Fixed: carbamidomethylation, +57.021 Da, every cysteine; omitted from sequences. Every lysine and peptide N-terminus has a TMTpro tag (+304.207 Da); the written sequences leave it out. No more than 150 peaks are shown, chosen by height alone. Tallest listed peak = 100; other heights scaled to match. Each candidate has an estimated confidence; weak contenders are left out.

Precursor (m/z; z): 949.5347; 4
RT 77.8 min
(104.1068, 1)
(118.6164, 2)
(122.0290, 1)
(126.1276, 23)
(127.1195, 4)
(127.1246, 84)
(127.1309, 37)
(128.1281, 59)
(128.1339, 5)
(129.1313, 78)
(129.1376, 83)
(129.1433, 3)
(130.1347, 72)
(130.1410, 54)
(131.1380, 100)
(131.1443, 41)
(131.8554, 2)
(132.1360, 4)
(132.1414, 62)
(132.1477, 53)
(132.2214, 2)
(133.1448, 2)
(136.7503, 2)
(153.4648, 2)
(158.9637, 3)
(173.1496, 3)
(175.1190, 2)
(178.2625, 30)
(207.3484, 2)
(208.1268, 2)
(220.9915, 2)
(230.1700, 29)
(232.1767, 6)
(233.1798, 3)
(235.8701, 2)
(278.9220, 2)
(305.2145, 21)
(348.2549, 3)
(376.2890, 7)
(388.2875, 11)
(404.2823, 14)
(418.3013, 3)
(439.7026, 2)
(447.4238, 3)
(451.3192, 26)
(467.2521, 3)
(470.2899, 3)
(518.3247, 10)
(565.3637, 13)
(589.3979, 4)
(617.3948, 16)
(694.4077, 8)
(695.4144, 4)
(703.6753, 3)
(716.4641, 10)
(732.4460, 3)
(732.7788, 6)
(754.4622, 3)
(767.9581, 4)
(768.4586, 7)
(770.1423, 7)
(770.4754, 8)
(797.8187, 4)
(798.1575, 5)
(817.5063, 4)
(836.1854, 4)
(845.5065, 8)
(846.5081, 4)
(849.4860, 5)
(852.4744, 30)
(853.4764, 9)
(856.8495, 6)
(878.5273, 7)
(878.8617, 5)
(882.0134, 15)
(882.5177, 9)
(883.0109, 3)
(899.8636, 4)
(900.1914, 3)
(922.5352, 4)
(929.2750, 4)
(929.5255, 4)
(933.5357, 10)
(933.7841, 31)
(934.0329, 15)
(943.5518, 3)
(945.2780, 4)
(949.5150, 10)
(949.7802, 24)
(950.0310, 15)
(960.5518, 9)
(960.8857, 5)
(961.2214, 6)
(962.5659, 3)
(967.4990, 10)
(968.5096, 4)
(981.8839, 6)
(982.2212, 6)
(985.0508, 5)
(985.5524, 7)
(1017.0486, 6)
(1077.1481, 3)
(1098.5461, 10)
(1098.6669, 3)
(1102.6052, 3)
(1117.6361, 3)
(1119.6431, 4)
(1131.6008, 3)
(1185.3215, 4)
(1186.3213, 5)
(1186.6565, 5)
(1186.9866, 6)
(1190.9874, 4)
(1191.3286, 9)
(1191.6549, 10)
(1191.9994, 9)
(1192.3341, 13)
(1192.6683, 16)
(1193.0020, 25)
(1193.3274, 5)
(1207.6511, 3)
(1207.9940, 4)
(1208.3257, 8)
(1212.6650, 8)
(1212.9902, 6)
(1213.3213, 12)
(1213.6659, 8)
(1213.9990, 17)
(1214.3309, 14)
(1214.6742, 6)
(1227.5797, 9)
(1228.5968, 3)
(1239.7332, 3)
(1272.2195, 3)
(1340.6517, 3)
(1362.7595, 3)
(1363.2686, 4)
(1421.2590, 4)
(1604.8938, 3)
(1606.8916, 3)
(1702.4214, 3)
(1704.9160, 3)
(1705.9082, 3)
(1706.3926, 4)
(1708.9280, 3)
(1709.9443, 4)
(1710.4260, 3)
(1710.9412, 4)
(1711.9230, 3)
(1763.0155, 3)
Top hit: VNVVEQEKIDKLM(ox)IEMDGTENK [0.99]
Theoretical neutral mass: 3794.0952 Da
Error: +3.8 ppm
Share of listed intensity explained: 69%
Cleavages seen: 17 of 21
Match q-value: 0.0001
Order taken from the database: Q6-E7, I9-D10, M13-I14, G18-T19
Identified fragments: 131.1380 -> reporter ion, 127.1246 -> reporter ion, 129.1376 -> reporter ion, 129.1313 -> reporter ion, 130.1347 -> reporter ion, 132.1414 -> reporter ion, 128.1281 -> reporter ion, 130.1410 -> reporter ion, 132.1477 -> reporter ion, 131.1443 -> reporter ion, 127.1309 -> reporter ion, 933.7841 -> p-CH4SO++++ M+1, 852.4744 -> y(5), 451.3192 -> y(1), 126.1276 -> reporter ion, 305.2145 -> intact tag, 617.3948 -> b(3), 934.0329 -> p-CH4SO++++ M+2, 882.0134 -> b(10)++, 404.2823 -> b(1), 565.3637 -> y(2), 933.5357 -> p-CH4SO++++, 518.3247 -> b(2), 1098.5461 -> y(7), 967.4990 -> y(6), 716.4641 -> b(4), 853.4764 -> y(5) M+1, 1227.5797 -> y(8), 882.5177 -> b(10)++ M+1, 694.4077 -> y(3), 770.4754 -> b(12)+++ M+1, 845.5065 -> b(5), 770.1423 -> b(12)+++, 376.2890 -> a(1), 985.5524 -> y(12)-CH4SO++ M+1, 981.8839 -> b(17)+++, 856.8495 -> b(14)+++, 1017.0486 -> y(12)++, 732.7788 -> b(11)+++ M+1, 982.2212 -> b(17)+++ M+1, 128.1339 -> reporter ion, 985.0508 -> y(12)-CH4SO++, 817.5063 -> a(5), 899.8636 -> b(15)+++, 127.1195 -> reporter ion, 132.1360 -> reporter ion, 846.5081 -> b(5) M+1, 945.2780 -> p-NH3++++, 695.4144 -> y(3) M+1, 589.3979 -> a(3), 968.5096 -> y(6) M+1, 767.9581 -> b(8)++, 1606.8916 -> b(20)-H2O++, 1763.0155 -> b(10), 900.1914 -> b(15)+++ M+1, 732.4460 -> b(11)+++, 943.5518 -> b(16)+++, 1102.6052 -> b(7), 129.1433 -> reporter ion, 133.1448 -> reporter ion

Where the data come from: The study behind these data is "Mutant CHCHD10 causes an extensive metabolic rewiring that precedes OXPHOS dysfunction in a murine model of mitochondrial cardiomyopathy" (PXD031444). The biological material was derived from Mus musculus. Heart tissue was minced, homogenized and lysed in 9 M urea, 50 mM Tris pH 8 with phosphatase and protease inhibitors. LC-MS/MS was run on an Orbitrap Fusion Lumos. Sample details: material: heart. Protease used: trypsin. MS2 spectra: HCD, acquired on Orbitrap Fusion Lumos.